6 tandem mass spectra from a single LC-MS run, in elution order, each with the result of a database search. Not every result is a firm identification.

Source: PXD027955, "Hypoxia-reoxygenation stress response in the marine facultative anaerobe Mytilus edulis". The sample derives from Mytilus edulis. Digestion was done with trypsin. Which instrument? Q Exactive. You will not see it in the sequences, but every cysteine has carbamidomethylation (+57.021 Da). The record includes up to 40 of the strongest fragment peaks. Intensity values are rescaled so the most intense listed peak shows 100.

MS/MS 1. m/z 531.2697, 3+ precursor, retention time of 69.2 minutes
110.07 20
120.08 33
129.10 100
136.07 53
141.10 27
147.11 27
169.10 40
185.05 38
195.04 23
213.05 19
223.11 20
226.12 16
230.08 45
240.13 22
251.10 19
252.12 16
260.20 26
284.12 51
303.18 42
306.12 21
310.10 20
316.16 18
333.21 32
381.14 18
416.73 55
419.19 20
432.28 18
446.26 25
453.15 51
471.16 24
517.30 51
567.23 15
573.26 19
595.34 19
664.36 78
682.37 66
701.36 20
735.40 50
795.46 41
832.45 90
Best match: EGHM[+15.9949]PQVLSYVSVK isolated at M+2
Confidence: very likely, 90%
Alternative assignments: EGHM[+15.9949]PQ[+0.9840]VLSYVSVK isolated at M+1 (long shot, 10%)
Either deamidation, or the instrument picked a heavier isotope.
Interpreted peaks under the best match:
110.07  imm H
129.10  y1-H2O
136.07  imm Y
147.11  y1
306.12  b3-H2O
333.21  y3
432.28  y4
453.15  b4-H2O
471.16  b4
595.34  y5
664.36  y6-H2O
682.37  y6
795.46  y7

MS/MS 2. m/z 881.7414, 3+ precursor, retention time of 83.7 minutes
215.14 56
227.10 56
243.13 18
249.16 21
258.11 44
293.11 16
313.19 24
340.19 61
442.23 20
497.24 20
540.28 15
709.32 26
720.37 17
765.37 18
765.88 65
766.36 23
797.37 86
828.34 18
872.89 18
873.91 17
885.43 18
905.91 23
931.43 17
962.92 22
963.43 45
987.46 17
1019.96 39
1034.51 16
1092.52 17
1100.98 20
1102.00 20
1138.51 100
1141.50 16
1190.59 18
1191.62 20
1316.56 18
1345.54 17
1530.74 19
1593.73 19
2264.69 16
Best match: LAQEYIDTDPAGRDPDTPM[+15.9949]YMVK isolated at M+1
Confidence: likely, 80%
Alternative assignments: LAQEYIDTDPAGRDPDTPMYM[+15.9949]VK isolated at M+1 (long shot, 10%)
These differ only in where the modification sits.
Interpreted peaks under the best match:
313.19  b3
442.23  b4
540.28  y4
720.37  y6-CH4SO
765.37  y14-CH4SO^2
765.88  y14-CH4SO^2 isotope
797.37  y14^2
885.43  y7
962.92  y17^2
1100.98  y19^2
1593.73  y14

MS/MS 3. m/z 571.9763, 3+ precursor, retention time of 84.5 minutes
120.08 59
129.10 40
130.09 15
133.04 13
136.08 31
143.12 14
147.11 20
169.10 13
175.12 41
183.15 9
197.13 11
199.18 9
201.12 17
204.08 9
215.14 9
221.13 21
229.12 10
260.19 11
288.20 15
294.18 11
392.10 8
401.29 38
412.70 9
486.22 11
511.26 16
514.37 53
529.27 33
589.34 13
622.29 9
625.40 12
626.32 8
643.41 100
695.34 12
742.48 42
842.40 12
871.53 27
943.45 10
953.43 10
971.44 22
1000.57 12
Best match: EKRDPSEEVEILLR isolated at M+1
Confidence: near certain, 99%
Interpreted peaks:
175.12  y1
201.12  internal EV-CO
229.12  internal EV
288.20  y2
401.29  y3
412.70  b7-H2O^2
486.22  b8^2
511.26  b4-H2O
514.37  y4
529.27  b4
625.40  y5-H2O
626.32  b5
643.41  y5
695.34  b6-H2O
742.48  y6
842.40  b7
871.53  y7
943.45  a8
953.43  b8-H2O
971.44  b8
1000.57  y8

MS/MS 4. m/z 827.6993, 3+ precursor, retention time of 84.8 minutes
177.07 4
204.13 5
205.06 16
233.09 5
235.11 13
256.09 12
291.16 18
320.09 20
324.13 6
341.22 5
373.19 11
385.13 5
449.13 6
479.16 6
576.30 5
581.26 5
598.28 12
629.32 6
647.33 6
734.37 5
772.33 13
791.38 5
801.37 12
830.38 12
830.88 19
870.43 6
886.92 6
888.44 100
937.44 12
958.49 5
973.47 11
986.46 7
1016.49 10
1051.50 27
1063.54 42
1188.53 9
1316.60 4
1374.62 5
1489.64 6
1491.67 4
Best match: M[+15.9949]GDESATLGLN[+0.9840]GEHYPGSAGLDSGK isolated at M+1
Confidence: very likely, 90%
Interpreted peaks:
177.07  a2
204.13  y2
205.06  b2
256.09  b3-CH4SO
291.16  y3
320.09  b3
324.13  internal GEH
385.13  b4-CH4SO
449.13  b4
576.30  y6
629.32  y7-H2O
647.33  y7
734.37  y8
791.38  y9
830.38  y17^2
830.88  y17^2 isotope
870.43  y10-H2O
886.92  y18^2
888.44  y10
937.44  y19^2
1016.49  y21^2
1051.50  y11
1374.62  y14
1489.64  y15

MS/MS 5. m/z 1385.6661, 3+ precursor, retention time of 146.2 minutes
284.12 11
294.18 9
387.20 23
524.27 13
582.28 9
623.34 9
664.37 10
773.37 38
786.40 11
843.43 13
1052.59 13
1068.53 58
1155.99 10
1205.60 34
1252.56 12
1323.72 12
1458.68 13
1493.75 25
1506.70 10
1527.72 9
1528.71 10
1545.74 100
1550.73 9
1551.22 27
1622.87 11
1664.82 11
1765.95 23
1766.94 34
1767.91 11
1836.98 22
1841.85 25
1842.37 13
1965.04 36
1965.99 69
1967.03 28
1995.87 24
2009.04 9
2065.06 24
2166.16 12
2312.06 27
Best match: LLCSPADANLLATYIVQSEVGDYDPQDHPQGYVTEFK isolated at M+1
Confidence: likely, 65%
Alternative assignments: LLCSPADANLLATYIVQ[+0.9840]SEVGDYDPQDHPQGYVTEFK (long shot, 20%); something else (long shot, 15%)
Either deamidation, or the instrument picked a heavier isotope.
Interpreted peaks under the best match:
284.12  internal PAD
294.18  y2
387.20  b3
524.27  y4
582.28  internal PADANL
623.34  y5
773.37  y13^2
786.40  y6
843.43  y7
1068.53  y9
1155.99  y20^2
1205.60  y10
1527.72  y13-H2O
1528.71  y13-NH3
1545.74  y13
1995.87  y17

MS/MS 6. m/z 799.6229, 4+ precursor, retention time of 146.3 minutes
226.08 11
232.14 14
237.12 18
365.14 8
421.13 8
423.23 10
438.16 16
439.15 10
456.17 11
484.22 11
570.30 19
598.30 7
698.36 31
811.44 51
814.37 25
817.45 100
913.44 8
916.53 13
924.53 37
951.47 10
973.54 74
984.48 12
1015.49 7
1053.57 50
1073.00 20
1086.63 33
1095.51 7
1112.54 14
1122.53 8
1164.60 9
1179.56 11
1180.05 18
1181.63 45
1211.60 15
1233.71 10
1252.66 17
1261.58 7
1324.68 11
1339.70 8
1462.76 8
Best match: ENETVTYNVDEFYEHLVQAVSECYKK isolated at M+1
Confidence: likely, 80%
Alternative assignments: ENETVTYN[+0.9840]VDEFYEHLVQAVSECYKK (long shot, 10%)
Either deamidation, or the instrument picked a heavier isotope.
Interpreted peaks under the best match:
226.08  b2-H2O
456.17  b4-H2O
598.30  y4
814.37  y6
913.44  y7
984.48  y8
1015.49  y16^2
1073.00  y17^2
1095.51  y9-NH3
1112.54  y9
1122.53  y18^2
1179.56  y19^2
1180.05  y19^2 isotope
1211.60  y10
1324.68  y11